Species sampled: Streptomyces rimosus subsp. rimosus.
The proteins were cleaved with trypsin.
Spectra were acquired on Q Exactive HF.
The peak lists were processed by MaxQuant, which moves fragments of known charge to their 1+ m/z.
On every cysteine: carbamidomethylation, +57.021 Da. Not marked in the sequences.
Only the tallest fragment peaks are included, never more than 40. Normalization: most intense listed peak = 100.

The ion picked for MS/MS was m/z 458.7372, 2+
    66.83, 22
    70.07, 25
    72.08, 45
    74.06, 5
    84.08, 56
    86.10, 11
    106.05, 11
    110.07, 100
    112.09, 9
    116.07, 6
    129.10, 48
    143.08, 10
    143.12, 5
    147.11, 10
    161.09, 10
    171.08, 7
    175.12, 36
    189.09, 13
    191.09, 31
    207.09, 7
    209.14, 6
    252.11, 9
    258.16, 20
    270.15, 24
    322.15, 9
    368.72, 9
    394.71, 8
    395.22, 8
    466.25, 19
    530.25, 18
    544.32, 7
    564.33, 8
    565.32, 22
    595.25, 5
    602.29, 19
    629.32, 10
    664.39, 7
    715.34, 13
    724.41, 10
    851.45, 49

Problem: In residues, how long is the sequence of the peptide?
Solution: Residues: 8.

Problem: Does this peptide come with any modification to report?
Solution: Yes - oxidation on M7.

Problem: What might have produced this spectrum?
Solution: STVVAHM[Oxidation]R, 0.99

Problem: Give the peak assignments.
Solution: y1 (175.12); y2 (322.15); y4 (530.25); y5 (629.32); b2 (189.09); y2-64 (258.16); y3-64 (395.22); y4-64 (466.25); y5-64 (565.32); y6-64 (664.39); b2-18 (171.08); b3-18 (270.15); a2 (161.09); imm(V) (72.08); imm(T) (74.06); imm(H) (110.07); imm(R-17) (112.09)

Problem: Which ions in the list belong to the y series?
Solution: y1, y2, y4 and y5.